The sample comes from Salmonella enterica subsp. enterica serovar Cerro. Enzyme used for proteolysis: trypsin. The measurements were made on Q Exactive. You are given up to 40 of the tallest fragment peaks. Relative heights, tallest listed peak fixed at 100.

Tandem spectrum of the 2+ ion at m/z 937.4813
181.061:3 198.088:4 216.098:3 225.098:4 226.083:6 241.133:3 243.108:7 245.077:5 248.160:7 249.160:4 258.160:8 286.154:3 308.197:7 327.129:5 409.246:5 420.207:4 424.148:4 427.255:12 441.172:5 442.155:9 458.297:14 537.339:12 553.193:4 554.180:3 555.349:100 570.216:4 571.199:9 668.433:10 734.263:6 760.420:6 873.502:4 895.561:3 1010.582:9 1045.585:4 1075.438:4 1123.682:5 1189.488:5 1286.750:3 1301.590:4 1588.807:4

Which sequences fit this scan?
QNTDEYIDNILPPLTK
How sure: 99%
Also possible: -

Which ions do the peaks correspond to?
198.09  int(NT-H2O)
216.10  int(NT)
225.10  b2-H2O
226.08  b2-NH3
243.11  b2
245.08  int(DE)
248.16  y2
308.20  int(LPP)
327.13  b3-NH3
409.25  int(PPLT)
441.17  b4-H2O
442.16  b4-NH3
458.30  y4
537.34  y5-H2O
555.35  y5
570.22  b5-H2O
571.20  b5-NH3
668.43  y6
734.26  b6-NH3
895.56  y8
1010.58  y9
1075.44  b9-H2O
1301.59  b11-H2O